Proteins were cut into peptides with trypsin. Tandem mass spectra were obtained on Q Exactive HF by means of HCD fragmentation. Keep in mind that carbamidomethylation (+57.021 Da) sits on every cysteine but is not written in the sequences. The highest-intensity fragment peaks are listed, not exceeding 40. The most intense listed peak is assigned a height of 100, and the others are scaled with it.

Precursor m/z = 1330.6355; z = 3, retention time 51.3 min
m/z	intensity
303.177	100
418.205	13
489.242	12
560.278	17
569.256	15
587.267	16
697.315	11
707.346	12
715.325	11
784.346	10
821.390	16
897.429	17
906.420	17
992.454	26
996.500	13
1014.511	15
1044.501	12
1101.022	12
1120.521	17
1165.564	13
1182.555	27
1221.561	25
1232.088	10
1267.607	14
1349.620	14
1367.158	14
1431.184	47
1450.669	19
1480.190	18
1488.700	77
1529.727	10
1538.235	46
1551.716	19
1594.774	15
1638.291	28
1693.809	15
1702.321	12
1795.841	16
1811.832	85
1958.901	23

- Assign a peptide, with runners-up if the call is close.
  ALTDN(+0.98)AQSLVN(+0.98)GAAQAVYNKFPYTTQTQGNNFAADQR (90%)

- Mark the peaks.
  - y2, 303.177
- y16, 1811.832
- y27²⁺, 1488.700
- y26²⁺, 1431.184
- y28²⁺, 1538.235
- y30²⁺, 1638.291
- y20²⁺, 1182.555
- y9, 992.454
- y11, 1221.561
- y17, 1958.901
- y14, 1551.716
- y13, 1450.669
- y27-NH3²⁺, 1480.190
- y5, 560.278
- y16²⁺, 906.420
- y10, 1120.521
- b9-H2O, 897.429
- b6, 587.267
- y7, 821.390
- b10, 1014.511
- y29²⁺, 1594.774
- y31-NH3²⁺, 1693.809
- b6-H2O, 569.256
- y12, 1349.620
- y24²⁺, 1367.158
- y22²⁺, 1267.607
- y3, 418.205
- b10-H2O, 996.500
- y6, 707.346
- y19²⁺, 1101.022
- y31²⁺, 1702.321
- y4, 489.242
- b7, 715.325
- b7-H2O, 697.315
- y21²⁺, 1232.088
- b8-H2O, 784.346
- y28-NH3²⁺, 1529.727

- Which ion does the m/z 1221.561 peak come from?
  At m/z 1221.561 the ion is y11, which denotes the last 11 residues (TQGNNFAADQR), charge 1+.

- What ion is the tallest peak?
  m/z 303.177 is assigned as y2, that is, the last 2 residues (QR), charge 1+.

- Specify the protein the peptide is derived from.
  C-phycocyanin alpha subunit (cpcA, Q54715), residues 43 to 79.

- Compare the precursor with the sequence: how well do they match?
  theoretical_mz=1330.6349; error=+0.5 ppm.